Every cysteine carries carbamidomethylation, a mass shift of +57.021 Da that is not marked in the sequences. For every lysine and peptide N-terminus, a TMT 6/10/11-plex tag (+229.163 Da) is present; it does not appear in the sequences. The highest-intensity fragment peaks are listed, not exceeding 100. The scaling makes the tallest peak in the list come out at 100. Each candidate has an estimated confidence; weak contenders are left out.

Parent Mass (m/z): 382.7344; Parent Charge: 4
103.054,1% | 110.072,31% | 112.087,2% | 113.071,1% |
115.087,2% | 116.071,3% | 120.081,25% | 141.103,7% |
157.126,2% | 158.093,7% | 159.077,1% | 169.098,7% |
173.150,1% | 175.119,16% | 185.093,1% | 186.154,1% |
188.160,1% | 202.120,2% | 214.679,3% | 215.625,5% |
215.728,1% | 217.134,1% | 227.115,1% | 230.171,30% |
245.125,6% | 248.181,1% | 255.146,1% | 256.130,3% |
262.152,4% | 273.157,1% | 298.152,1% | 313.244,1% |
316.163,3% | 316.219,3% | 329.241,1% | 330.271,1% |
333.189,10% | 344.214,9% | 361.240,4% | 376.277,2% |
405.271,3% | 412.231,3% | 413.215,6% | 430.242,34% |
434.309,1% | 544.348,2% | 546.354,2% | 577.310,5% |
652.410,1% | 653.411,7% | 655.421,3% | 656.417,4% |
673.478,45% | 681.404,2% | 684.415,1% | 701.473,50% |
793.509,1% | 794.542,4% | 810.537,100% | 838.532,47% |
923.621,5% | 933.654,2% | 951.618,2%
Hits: {"NKHIFPASR": "99%"}
Monoisotopic mass: 1526.9087 Da
Share of listed intensity explained: 87%
Cleavages seen: 8 of 8
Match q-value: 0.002
Precursor neutral mass: 1526.908 Da
Matched peaks: imm(H) = 110.072, imm(R-NH3) = 112.087, imm(F) = 120.081, int. PA-CO = 141.103, y1-NH3 = 158.093, int. AS = 159.077, int. PA = 169.098, y1 = 175.119, y4++ = 215.625, whole tag = 230.171, y2-NH3 = 245.125, int. PAS = 256.130, y2 = 262.152, y3-NH3 = 316.163, a1 = 316.219, y3 = 333.189, b1 = 344.214, y4-H2O = 412.231, y4-NH3 = 413.215, y4 = 430.242, y5 = 577.310, a2 = 673.478, b2 = 701.473, a3 = 810.537, b3 = 838.532, a4 = 923.621, b4 = 951.618

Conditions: The sample material stems from Homo sapiens. Human iPSC-derived alveolar epithelial type 2 cells (iAEC2s) engineered with a doxycycline-inducible oncogenic KRAS G12D cassette were used to model the earliest events of lung adenocarcinoma initiation. Dox-exposed and vehicle-exposed cells were compared by TMT-labelled deep proteomics and phosphoproteomics; all eight samples were pooled in one TMT set, so every run holds both conditions. Experimental condition: strain: iPSC line with NKX2-1 GFP and SFTPC tdTomato reporters; material: iPSC-derived alveolar epithelial type 2 cells; genotype: doxycycline-inducible KRAS G12D in AAVS1; extract: whole proteome; tmt mix: doxycycline vs vehicle. Proteins were cut into peptides with trypsin. Which instrument? Q Exactive HF-X. Fragment peaks have been charge-reduced to 1+ wherever their charge could be determined.